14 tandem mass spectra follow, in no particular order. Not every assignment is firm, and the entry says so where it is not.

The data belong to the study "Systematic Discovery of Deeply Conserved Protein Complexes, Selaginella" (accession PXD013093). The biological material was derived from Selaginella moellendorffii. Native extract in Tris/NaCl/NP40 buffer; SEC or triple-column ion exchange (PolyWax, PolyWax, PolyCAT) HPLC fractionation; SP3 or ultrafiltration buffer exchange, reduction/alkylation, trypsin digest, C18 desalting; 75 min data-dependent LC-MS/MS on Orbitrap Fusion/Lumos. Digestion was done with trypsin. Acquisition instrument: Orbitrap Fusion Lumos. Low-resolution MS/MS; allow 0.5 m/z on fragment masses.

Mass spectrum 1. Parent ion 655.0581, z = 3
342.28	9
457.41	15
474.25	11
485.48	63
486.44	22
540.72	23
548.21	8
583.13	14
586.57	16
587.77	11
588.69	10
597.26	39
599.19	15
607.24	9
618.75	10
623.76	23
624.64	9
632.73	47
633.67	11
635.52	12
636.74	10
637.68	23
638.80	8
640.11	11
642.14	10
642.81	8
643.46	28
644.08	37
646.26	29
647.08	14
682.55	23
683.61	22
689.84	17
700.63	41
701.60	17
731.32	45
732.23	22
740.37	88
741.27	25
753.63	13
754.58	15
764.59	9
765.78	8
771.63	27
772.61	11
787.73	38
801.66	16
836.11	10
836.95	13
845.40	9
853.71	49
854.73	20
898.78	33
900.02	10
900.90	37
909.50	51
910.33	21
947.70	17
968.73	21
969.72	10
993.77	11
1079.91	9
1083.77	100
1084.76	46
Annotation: 485.48 -> y4, 586.57 -> y5, 700.63 -> y6, 771.63 -> y7, 764.59 -> b7, 1079.91 -> b10, 540.72 -> b10(2+), 597.26 -> b11(2+), 632.73 -> b12(2+), 689.84 -> b13(2+), 740.37 -> b14(2+), 845.40 -> b16(2+), 909.50 -> b17(2+), 682.55 -> y6-H2O, 754.58 -> y7-NH3, 731.32 -> b14-H2O(2+), 486.44 -> y4 13C, 701.60 -> y6 13C, 772.61 -> y7 13C
Best match: KPLLNVVSLDLANTPLQK
Certainty: probable
Chemical formula: C89H155N23O26

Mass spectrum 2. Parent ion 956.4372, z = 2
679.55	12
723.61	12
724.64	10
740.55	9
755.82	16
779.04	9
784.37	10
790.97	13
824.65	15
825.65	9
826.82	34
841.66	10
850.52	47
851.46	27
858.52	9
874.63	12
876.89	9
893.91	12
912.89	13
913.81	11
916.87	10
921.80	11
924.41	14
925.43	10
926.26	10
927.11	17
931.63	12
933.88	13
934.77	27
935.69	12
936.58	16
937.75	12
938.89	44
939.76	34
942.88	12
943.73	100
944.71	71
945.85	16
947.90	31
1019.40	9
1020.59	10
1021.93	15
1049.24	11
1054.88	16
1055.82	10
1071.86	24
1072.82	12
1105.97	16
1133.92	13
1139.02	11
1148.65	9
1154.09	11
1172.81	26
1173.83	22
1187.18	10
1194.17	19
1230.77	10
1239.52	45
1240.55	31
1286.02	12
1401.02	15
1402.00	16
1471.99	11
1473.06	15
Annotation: none made
Best match: no confident match

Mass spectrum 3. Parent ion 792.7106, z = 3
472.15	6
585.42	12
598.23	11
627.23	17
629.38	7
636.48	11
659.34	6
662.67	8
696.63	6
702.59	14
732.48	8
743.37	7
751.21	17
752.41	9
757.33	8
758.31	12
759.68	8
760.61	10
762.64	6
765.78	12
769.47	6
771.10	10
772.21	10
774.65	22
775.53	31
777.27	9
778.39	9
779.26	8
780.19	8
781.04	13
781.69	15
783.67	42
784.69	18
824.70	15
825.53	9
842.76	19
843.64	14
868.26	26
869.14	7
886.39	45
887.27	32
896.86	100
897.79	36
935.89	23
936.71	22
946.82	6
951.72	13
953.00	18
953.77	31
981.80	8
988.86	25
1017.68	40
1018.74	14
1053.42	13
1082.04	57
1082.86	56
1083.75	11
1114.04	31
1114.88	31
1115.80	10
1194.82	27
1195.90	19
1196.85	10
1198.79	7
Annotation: 751.21 -> y14(2+), 824.70 -> y15(2+), 868.26 -> y16(2+), 896.86 -> y17(2+), 953.00 -> y18(2+), 659.34 -> y19(3+), 1053.42 -> y20(2+), 702.59 -> y20(3+), 472.15 -> b5, 585.42 -> b6, 598.23 -> y17(3+) or y5-H2O, 988.86 -> b20(2+) or y19(2+)
Best match: DGVEALGSM[+15.9949]GNDAPLAVM[+15.9949]TDRPK
Certainty: likely

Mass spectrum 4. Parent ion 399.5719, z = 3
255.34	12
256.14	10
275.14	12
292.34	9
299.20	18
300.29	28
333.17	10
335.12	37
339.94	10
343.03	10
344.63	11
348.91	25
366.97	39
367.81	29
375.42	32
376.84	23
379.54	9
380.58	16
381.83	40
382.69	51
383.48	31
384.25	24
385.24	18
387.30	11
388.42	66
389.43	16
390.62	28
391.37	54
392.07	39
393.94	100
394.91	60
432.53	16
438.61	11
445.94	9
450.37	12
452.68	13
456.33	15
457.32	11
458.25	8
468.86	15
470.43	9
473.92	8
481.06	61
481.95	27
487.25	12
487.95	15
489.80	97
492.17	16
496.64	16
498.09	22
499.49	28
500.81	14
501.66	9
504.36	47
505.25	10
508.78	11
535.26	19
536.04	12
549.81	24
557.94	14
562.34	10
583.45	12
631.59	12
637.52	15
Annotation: none made
Best match: unassigned

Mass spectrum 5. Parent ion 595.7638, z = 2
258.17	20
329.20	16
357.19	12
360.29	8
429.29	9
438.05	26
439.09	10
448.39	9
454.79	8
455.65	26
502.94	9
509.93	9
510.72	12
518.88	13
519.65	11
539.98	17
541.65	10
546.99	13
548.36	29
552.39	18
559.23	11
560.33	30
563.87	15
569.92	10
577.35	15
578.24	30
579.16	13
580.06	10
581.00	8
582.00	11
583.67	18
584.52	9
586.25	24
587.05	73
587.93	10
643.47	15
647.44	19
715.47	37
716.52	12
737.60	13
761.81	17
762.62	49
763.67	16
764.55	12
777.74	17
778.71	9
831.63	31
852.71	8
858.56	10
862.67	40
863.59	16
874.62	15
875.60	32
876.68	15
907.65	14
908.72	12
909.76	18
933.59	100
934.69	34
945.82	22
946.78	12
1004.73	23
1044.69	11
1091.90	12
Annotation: 552.39 -> y4, 715.47 -> y5, 862.67 -> y6, 933.59 -> y7, 258.17 -> b2, 329.20 -> b3, 1044.69 -> b8, 587.05 -> prec-H2O(2+), 716.52 -> y5 13C, 863.59 -> y6 13C, 934.69 -> y7 13C
Best match: AWAFYEEM[+15.9949]K
Certainty: probable
Chemical formula: C56H75N11O16S

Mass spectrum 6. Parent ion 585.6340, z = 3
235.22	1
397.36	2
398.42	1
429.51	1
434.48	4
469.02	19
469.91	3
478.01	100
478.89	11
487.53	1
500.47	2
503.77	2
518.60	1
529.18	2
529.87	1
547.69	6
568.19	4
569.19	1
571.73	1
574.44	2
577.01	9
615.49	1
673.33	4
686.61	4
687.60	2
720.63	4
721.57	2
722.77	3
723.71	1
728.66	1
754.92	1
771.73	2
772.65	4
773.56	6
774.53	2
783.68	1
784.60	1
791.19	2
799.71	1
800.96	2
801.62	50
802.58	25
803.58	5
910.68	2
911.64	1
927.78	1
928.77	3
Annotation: 720.63 -> y6, 478.01 -> y8(2+), 673.33 -> y11(2+), 722.77 -> y12(2+), 547.69 -> y14(3+), 686.61 -> b6, 801.62 -> b7, 469.02 -> y8-H2O(2+), 687.60 -> b6 13C, 721.57 -> y6 13C, 802.58 -> b7 13C
Best match: DPVVFKDPHSFVPDR
Certainty: unlikely

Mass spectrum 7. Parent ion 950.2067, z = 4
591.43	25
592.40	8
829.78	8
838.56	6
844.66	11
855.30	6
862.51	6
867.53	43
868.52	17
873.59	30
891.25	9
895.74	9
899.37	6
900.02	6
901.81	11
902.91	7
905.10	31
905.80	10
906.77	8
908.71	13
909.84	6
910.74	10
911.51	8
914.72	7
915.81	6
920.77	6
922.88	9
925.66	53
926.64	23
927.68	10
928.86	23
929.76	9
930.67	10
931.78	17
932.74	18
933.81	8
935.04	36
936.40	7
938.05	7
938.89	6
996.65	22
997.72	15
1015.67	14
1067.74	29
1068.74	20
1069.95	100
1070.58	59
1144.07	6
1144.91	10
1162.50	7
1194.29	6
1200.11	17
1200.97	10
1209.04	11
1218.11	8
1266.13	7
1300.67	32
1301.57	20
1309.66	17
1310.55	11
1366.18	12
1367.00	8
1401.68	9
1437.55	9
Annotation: none made
Best match: unknown

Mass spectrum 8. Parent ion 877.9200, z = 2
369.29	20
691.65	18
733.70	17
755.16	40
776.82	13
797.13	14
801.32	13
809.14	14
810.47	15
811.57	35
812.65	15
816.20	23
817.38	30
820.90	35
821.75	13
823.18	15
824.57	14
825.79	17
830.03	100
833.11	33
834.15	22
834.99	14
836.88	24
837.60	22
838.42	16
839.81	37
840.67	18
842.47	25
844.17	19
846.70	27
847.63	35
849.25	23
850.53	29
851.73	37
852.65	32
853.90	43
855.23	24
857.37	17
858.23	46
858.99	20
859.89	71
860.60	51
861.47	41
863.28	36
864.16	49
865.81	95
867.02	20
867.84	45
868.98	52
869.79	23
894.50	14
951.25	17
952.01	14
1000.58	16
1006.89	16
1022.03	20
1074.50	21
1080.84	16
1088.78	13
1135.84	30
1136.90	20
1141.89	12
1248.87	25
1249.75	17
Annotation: none made
Best match: no reliable match

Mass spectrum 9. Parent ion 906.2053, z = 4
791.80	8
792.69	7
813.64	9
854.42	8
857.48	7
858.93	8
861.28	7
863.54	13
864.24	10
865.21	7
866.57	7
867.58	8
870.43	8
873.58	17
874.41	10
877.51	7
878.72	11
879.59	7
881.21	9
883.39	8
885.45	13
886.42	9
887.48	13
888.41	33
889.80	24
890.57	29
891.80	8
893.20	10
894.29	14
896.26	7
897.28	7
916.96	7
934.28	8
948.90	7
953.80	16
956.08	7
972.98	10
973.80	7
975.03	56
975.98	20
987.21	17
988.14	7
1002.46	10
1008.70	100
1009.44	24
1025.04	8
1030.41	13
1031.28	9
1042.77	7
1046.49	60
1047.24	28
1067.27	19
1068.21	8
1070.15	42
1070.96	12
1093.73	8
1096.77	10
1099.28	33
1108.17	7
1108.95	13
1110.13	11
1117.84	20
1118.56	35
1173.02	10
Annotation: none made
Best match: none found

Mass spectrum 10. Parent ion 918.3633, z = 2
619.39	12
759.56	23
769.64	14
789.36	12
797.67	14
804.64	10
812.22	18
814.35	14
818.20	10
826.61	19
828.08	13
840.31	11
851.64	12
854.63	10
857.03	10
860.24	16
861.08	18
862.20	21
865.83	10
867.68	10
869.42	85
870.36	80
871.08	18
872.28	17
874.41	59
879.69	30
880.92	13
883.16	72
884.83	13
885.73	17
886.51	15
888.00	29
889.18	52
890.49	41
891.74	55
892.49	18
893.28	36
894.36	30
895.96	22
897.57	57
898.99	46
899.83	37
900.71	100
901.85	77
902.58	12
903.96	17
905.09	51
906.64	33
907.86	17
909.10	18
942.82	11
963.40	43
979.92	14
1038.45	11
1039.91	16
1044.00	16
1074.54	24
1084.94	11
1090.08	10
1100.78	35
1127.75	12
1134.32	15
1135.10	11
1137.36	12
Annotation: none made
Best match: unknown

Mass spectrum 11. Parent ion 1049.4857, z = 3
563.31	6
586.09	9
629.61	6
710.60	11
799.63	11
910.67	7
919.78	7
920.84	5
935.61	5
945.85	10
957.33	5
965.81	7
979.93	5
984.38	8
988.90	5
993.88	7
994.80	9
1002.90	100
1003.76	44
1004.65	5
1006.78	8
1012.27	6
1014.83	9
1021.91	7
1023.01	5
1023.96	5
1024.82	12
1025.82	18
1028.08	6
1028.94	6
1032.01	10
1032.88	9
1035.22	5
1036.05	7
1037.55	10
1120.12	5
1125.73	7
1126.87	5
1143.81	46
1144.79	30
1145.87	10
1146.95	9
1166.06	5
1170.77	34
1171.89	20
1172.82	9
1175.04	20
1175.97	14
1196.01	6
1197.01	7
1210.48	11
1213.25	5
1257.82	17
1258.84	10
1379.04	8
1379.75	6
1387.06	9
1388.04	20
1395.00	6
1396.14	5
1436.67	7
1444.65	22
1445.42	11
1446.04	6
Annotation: none made
Best match: unidentified

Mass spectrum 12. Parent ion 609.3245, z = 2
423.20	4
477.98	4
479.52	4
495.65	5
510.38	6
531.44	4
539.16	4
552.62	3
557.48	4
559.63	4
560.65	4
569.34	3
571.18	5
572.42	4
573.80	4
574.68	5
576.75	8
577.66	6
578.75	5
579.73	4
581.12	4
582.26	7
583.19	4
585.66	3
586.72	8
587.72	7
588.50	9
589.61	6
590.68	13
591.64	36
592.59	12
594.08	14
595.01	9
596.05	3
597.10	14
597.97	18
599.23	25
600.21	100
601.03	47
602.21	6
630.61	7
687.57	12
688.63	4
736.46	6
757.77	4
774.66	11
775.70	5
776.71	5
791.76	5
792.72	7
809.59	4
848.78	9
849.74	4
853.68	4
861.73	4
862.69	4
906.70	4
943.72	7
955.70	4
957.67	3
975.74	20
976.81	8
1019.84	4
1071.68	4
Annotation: 630.61 -> y6, 687.57 -> y7, 774.66 -> y8, 861.73 -> y9, 975.74 -> y10, 531.44 -> b5, 588.50 -> b6, 1071.68 -> b11, 957.67 -> y10-H2O, 853.68 -> b9-H2O, 955.70 -> b10-NH3, 600.21 -> prec-H2O(2+), 688.63 -> y7 13C, 775.70 -> y8 13C, 976.81 -> y10 13C
Best match: LENSSGPSVTVK
Certainty: possible

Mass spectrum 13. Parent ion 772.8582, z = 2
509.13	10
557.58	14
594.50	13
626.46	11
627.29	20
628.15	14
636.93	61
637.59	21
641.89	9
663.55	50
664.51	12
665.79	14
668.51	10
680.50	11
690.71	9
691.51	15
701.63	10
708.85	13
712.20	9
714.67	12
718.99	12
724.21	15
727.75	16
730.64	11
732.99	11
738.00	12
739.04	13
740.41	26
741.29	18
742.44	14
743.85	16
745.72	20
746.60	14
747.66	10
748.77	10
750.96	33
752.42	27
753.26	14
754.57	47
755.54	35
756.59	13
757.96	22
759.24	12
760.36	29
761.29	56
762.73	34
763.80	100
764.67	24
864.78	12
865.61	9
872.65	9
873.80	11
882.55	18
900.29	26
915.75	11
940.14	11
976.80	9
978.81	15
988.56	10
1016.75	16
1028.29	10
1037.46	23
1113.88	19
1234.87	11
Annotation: 663.55 -> y5, 762.73 -> y6, 978.81 -> y8, 1234.87 -> y10, 668.51 -> b5, 882.55 -> b7, 763.80 -> prec-H2O(2+), 664.51 -> y5 13C
Best match: YM[+15.9949]QQTDVPDYLR
Certainty: unlikely

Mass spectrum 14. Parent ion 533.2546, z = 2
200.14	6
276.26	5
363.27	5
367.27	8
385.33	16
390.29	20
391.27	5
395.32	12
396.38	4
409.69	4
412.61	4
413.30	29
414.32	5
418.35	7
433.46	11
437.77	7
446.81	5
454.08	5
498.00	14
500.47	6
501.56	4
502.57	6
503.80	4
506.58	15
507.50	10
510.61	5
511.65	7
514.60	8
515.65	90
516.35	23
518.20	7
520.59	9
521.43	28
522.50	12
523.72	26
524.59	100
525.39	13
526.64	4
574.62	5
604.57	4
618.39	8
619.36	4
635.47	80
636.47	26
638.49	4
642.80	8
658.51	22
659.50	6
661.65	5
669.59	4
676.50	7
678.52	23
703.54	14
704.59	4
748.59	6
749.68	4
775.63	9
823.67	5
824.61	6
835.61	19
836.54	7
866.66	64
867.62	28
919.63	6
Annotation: 276.26 -> y2, 390.29 -> y3, 521.43 -> y4, 635.47 -> y5, 748.59 -> y6, 835.61 -> y7, 676.50 -> b6, 618.39 -> y5-NH3, 919.63 -> y8-NH3, 413.30 -> b4-H2O, 658.51 -> b6-H2O, 524.59 -> prec-H2O(2+), 391.27 -> y3 13C, 414.32 -> b4-H2O 13C, 522.50 -> y4 13C, 636.47 -> y5 13C, 836.54 -> y7 13C
Best match: ETSINMNTR
Certainty: probable
Chemical formula: C41H72N14O17S